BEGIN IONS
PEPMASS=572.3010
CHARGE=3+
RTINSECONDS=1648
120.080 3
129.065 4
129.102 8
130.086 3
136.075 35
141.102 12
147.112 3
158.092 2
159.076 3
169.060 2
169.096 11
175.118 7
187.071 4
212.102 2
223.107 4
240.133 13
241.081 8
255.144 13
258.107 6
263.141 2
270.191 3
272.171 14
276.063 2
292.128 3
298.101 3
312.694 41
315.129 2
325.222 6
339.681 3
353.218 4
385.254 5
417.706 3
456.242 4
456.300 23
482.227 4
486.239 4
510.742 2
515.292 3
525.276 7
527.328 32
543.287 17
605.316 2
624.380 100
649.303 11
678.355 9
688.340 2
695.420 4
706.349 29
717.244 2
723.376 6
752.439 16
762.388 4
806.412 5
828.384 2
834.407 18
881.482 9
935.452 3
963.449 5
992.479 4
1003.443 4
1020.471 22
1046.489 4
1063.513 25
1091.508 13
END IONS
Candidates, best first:
  RIE(cam)SYQEGAPAAIPR (50%)
  (cam)-RIESYQEGAPAAIPR (25%)
Too few site-determining ions to place the modification firmly.
Peak annotations, taking the likeliest candidate: 129.065 internal GA | 136.075 imm. Y | 141.102 internal AP-CO | 158.092 y1-NH3 | 159.076 internal EG-CO | 169.060 internal EG-H2O | 169.096 internal AP | 175.118 y1 | 187.071 internal EG | 240.133 internal APA | 255.144 y2-NH3 | 258.107 internal QE | 263.141 b4-H2O^2+ | 270.191 b2 | 272.171 y2 | 292.128 internal YQ | 312.694 y6^2+ | 315.129 internal QEG | 353.218 internal PAAI | 385.254 y3 | 417.706 b6^2+ | 482.227 b7^2+ | 510.742 b8^2+ | 515.292 a4 | 525.276 b4-H2O | 527.328 y5 | 543.287 b4 | 624.380 y6 | 678.355 a5 | 688.340 b5-H2O | 695.420 y7 | 706.349 b5 | 752.439 y8 | 806.412 a6 | 834.407 b6 | 881.482 y9 | 935.452 a7 | 963.449 b7 | 992.479 a8 | 1003.443 b8-NH3 | 1020.471 b8 | 1063.513 a9 | 1091.508 b9

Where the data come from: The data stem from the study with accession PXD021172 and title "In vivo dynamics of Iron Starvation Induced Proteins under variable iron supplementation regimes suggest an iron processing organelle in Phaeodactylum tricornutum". Sample species: Phaeodactylum tricornutum. Experimental condition: material: cells. The proteins were cleaved with trypsin. MS instrument: Q Exactive Plus.